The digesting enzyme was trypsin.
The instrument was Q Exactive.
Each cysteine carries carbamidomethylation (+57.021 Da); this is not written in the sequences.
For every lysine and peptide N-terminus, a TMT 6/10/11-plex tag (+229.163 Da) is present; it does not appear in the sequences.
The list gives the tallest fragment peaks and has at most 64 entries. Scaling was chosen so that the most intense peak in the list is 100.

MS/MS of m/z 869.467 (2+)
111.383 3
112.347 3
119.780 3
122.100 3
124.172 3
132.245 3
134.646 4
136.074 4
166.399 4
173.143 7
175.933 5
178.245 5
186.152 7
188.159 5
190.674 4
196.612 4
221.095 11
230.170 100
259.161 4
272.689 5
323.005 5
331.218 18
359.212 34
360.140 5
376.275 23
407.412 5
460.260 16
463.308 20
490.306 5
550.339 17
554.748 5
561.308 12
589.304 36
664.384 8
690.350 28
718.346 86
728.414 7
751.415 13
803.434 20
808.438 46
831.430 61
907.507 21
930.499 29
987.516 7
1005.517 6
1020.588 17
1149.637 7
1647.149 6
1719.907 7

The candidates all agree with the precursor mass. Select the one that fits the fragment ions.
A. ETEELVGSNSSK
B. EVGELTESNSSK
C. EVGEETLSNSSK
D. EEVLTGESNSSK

ETEELVGSNSSK, labeled A. Matched b and y ions by option: 16 for A, 7 for B, 7 for C and 7 for D.

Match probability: 0.99
Peaks accounted for: intact tag at 230.170 | b4 at 718.346 | b5 at 831.430 | y6 at 808.438 | b3 at 589.304 | b1 at 359.212 | b6 at 930.499 | a4 at 690.350 | y1 at 376.275 | y7 at 907.507 | a5 at 803.434 | y2 at 463.308 | a1 at 331.218 | y3 at 550.339 | y8 at 1020.588 | b2 at 460.260 | y5 at 751.415 | a3 at 561.308 | y4 at 664.384 | y9 at 1149.637 | b7 at 987.516 | int TEE at 360.140